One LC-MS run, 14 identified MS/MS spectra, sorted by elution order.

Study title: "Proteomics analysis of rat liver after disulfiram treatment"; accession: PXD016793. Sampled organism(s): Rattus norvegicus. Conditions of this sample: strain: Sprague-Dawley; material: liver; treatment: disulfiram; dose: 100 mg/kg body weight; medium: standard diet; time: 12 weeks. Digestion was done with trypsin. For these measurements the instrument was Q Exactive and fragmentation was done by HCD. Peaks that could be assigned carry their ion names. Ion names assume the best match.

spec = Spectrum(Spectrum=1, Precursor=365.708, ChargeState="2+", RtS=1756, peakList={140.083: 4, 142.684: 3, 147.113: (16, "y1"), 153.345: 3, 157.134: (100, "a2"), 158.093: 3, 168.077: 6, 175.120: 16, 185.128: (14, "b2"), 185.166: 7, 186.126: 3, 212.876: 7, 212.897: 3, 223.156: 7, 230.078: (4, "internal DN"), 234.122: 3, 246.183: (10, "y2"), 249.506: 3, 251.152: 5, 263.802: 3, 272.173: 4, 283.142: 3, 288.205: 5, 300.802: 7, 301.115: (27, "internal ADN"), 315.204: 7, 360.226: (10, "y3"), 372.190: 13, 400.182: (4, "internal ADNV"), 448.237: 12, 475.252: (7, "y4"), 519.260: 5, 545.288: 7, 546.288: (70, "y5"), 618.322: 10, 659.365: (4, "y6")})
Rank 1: AIADNVK, very strong, 99%

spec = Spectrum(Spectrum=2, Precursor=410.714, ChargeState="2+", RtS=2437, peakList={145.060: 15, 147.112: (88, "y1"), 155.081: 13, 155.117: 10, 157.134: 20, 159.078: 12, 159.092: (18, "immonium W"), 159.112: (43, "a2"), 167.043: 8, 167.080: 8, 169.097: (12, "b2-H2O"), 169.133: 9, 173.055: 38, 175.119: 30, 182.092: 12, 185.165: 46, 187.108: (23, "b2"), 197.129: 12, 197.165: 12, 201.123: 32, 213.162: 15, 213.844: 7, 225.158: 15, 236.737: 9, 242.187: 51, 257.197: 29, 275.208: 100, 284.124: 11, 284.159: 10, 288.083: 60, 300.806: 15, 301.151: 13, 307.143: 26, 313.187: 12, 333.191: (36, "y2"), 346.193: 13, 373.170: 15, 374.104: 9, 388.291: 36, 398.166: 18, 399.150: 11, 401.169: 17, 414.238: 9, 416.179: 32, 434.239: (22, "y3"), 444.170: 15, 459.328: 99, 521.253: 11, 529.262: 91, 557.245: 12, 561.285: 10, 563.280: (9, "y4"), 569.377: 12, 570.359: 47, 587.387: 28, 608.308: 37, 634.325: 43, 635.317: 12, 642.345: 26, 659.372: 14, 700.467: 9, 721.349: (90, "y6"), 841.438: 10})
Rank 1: VSAETWK, very strong, 99%
Likely also present: LKGDDLQAIKK (3+), giving b2 at 242.187, y2 at 275.208, y3 at 388.291, y4 at 459.328, b5 at 529.262, y5 at 587.387, b6 at 642.345, y6 at 700.467, b8 at 841.438

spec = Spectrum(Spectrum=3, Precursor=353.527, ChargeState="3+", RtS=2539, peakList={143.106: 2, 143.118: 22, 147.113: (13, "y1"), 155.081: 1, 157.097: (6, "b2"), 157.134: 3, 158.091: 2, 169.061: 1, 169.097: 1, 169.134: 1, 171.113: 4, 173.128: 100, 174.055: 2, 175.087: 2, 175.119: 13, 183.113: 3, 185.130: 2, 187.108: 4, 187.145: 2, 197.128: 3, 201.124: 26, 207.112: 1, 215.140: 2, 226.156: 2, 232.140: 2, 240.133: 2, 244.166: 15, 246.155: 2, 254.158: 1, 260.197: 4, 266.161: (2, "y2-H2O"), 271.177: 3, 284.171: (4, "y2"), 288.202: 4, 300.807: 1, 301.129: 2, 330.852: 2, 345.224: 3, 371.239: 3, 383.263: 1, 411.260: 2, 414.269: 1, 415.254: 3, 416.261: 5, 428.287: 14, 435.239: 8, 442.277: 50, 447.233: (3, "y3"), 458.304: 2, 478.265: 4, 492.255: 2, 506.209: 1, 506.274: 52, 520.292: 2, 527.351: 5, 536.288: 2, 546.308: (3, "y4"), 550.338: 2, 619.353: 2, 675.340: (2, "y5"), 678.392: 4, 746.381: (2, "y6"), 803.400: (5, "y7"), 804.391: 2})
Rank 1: GVVGAEVYHK, strong, 90%

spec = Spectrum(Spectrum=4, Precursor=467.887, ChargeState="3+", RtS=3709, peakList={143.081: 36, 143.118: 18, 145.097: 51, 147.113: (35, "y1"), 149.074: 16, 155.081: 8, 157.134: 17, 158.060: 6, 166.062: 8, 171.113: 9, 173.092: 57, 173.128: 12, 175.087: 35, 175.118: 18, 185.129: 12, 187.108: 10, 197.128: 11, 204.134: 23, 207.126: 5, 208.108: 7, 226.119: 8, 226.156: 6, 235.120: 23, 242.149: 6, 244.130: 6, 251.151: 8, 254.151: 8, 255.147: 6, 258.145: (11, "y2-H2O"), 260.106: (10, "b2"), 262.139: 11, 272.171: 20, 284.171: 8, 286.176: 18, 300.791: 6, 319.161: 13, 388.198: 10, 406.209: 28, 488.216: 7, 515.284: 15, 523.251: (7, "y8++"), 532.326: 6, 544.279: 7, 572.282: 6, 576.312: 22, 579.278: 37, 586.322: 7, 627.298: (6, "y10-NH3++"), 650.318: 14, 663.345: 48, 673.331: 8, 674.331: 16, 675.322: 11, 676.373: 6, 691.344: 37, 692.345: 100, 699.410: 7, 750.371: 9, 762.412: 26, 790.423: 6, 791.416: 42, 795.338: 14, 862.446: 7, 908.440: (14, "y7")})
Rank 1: MQPHLDEFQEK, strong, 90%

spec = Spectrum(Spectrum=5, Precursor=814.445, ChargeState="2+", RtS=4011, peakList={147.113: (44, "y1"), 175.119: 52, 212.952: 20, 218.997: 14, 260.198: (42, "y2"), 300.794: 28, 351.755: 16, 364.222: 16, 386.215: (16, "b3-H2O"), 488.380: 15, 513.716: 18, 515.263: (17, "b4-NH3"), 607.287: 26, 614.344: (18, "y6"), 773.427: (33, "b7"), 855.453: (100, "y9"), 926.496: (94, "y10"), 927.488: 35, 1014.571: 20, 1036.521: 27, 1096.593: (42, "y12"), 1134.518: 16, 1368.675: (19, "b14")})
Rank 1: KFQQGIAPSGPAGELK, strong, 90%

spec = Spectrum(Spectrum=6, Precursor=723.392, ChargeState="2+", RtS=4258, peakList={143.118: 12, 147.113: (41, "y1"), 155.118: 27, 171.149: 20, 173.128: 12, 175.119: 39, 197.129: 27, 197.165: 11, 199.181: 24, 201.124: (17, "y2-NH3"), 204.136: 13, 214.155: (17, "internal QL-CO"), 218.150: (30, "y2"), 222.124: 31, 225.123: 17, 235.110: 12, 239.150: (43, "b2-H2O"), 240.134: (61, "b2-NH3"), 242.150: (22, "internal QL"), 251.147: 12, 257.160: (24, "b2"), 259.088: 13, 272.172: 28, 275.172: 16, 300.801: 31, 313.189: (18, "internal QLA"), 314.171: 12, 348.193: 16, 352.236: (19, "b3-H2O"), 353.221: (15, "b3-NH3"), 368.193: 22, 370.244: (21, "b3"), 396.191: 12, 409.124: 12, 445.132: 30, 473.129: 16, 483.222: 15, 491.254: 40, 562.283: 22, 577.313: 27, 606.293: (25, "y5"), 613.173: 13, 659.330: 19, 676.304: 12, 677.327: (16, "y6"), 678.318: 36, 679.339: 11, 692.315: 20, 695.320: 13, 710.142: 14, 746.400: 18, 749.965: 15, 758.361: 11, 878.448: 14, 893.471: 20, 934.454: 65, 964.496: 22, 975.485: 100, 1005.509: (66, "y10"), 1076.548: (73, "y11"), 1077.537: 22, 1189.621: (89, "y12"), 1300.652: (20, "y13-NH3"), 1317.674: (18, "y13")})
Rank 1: KQLAAGSIADC(+57.02)LAK, very strong, 99%

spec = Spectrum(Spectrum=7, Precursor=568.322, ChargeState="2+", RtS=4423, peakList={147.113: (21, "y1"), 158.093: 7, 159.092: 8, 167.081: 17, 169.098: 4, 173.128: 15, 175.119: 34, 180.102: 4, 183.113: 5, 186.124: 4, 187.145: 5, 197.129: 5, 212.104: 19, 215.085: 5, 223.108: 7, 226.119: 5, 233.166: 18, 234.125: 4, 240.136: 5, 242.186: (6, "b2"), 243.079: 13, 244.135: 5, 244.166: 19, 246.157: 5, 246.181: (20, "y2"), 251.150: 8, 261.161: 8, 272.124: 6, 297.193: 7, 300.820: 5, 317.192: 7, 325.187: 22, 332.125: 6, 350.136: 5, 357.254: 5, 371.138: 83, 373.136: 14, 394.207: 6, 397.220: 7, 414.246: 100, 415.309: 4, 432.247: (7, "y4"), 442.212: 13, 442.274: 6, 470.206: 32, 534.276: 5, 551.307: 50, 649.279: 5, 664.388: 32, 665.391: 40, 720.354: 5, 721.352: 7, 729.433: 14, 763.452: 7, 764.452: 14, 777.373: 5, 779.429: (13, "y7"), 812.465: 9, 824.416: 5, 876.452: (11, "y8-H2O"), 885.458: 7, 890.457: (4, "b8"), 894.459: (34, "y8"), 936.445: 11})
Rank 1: LKDSFLADVK, strong, 90%

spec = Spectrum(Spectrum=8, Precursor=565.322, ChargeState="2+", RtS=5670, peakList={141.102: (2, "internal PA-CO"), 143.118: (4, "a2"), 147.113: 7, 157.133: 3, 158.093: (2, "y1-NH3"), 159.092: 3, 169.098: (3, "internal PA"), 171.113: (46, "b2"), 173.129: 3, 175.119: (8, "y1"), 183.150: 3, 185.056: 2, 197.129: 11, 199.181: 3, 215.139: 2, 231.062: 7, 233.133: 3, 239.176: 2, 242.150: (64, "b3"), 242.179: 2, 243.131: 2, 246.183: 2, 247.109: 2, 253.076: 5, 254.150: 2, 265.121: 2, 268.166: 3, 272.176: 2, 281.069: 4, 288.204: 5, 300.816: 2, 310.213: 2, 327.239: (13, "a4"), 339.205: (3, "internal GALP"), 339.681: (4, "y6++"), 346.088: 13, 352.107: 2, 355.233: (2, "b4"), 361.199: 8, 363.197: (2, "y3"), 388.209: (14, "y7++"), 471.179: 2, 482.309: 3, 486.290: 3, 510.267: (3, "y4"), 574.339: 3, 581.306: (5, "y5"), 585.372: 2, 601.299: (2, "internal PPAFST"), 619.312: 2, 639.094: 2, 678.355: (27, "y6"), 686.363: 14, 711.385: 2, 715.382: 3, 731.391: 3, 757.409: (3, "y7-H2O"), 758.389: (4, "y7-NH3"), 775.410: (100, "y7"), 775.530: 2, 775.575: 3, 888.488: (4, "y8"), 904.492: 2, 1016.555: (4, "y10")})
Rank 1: LGALPPAFSTR, very strong, 99%

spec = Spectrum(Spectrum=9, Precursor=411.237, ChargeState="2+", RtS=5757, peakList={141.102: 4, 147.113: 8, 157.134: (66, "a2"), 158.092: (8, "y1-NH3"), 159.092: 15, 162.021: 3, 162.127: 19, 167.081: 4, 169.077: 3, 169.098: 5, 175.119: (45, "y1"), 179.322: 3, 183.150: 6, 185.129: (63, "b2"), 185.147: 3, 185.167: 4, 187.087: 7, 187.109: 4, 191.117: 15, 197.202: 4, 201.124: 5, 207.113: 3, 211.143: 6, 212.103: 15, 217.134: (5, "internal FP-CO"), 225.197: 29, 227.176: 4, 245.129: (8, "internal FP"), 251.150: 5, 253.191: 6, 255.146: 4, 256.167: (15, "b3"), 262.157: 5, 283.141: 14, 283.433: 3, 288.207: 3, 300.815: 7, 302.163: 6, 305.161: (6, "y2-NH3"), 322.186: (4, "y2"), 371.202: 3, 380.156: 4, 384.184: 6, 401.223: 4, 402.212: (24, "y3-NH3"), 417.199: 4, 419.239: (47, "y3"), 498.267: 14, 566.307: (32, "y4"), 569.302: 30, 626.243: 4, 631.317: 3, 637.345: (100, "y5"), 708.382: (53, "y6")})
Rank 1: LAAFPFR, very strong, 99%

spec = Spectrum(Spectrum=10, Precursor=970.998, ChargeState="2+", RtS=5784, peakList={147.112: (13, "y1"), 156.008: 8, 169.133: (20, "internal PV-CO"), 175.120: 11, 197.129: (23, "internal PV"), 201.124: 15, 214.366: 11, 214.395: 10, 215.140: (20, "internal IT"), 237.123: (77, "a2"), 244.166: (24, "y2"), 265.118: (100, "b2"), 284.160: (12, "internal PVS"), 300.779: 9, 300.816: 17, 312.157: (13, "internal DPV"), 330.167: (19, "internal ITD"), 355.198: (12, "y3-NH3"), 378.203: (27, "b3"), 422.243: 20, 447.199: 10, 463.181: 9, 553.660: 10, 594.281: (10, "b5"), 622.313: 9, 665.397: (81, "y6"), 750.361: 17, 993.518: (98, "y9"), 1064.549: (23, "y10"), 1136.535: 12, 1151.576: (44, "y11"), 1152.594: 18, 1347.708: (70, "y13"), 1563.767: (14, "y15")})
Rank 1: TYITDPVSAPC(+57.02)APPVQPK, very strong, 99%

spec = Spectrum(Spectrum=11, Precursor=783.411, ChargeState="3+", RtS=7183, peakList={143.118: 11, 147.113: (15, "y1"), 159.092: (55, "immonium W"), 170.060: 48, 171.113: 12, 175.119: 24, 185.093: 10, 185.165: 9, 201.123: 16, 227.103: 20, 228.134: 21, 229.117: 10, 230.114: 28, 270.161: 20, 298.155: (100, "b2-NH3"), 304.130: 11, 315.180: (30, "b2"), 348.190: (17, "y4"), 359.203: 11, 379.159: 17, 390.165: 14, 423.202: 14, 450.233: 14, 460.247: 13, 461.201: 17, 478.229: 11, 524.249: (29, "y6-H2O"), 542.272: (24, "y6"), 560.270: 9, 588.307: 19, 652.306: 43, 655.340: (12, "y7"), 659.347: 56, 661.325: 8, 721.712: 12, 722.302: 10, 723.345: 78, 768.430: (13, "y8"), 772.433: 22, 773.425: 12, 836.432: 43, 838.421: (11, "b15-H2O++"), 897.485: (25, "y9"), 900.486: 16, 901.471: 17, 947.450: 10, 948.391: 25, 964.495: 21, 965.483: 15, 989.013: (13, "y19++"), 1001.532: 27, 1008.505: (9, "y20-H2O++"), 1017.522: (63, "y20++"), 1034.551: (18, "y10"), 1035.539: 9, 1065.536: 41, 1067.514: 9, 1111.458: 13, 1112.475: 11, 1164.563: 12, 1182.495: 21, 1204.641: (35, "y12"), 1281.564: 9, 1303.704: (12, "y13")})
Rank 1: WKGPSFDVQVGLHELLGHGSGK, very strong, 99%
Likely also present: ASYGVEDPEYAVTQLAQTTM(+15.99)R (3+), giving y1 at 175.119, b4 at 379.159, y3 at 423.202, b5 at 478.229, y5 at 652.306, b7 at 722.302, y6 at 723.345, y7 at 836.432, b9 at 948.391, y9 at 1065.536, b10 at 1111.458, b11 at 1182.495, b12 at 1281.564

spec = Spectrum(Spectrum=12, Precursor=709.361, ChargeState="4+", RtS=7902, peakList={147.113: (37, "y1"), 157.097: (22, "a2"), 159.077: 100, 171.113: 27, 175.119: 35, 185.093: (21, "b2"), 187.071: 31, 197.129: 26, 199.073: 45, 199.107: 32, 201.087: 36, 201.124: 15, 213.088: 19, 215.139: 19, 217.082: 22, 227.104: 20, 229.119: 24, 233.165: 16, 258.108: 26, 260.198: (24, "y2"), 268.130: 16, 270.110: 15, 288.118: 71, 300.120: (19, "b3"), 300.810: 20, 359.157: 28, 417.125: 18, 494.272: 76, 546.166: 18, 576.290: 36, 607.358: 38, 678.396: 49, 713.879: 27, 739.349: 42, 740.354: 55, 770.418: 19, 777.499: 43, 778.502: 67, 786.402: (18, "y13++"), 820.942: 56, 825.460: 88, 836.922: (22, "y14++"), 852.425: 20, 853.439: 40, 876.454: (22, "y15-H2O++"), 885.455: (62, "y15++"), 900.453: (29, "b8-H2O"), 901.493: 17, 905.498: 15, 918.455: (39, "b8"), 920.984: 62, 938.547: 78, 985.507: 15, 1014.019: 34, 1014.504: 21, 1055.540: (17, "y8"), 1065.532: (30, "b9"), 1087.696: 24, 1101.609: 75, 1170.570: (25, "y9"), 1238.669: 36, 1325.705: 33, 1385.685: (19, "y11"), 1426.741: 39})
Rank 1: SPDLKFETFPTSVSKDELENYFIK, strong, 90%
Likely also present: TGEAETITSHYLFALGVYR (3+), giving b2 at 159.077, y1 at 175.119, b3 at 288.118, b4 at 359.157, y4 at 494.272, y5 at 607.358, y6 at 678.396, y7 at 825.460, y8 at 938.547, y9 at 1101.609, y10 at 1238.669, y11 at 1325.705

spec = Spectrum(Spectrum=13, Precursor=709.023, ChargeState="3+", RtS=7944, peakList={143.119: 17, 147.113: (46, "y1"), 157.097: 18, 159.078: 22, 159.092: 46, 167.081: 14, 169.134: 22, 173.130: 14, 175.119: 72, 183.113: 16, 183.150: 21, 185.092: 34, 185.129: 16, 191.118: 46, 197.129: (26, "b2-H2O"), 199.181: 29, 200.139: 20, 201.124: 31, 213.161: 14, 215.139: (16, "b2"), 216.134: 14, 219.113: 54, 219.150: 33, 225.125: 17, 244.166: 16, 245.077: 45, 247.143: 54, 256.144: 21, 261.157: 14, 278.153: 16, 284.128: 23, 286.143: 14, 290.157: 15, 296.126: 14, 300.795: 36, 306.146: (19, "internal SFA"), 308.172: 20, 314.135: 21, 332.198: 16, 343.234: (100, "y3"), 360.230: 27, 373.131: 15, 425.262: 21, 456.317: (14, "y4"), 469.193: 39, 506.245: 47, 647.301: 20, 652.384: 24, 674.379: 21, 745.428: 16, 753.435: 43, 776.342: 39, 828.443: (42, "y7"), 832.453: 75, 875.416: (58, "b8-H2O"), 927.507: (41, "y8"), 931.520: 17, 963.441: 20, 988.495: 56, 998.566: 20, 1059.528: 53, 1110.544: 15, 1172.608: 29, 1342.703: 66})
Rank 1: LTNQTMGFSFAVEQDIPVK, strong, 90%
Likely also present: VFLALVEEVEDR (2+), giving y1 at 175.119, b2 at 247.143, b3 at 360.230, y5 at 647.301, y6 at 776.342, y8 at 988.495, y9 at 1059.528, y10 at 1172.608

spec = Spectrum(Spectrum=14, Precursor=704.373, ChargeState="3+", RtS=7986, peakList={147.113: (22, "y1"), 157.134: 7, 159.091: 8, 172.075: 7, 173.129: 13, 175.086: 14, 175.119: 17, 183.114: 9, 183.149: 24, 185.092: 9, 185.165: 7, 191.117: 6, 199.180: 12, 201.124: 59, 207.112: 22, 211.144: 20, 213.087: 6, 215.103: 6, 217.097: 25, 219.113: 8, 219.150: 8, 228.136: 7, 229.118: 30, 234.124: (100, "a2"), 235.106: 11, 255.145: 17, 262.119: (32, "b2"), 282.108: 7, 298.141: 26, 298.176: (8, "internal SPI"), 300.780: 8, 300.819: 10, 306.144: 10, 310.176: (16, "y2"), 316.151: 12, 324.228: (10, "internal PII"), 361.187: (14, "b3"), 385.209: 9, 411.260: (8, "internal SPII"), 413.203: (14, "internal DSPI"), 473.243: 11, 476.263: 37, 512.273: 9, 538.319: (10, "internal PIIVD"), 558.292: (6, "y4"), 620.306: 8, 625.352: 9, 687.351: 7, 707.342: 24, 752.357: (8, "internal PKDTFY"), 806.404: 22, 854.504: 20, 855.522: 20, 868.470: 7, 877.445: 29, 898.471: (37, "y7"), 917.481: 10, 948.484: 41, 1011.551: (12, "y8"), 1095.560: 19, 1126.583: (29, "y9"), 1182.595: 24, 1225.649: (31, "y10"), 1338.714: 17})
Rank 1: NFVDSPIIVDIPKDTFYK, very strong, 99%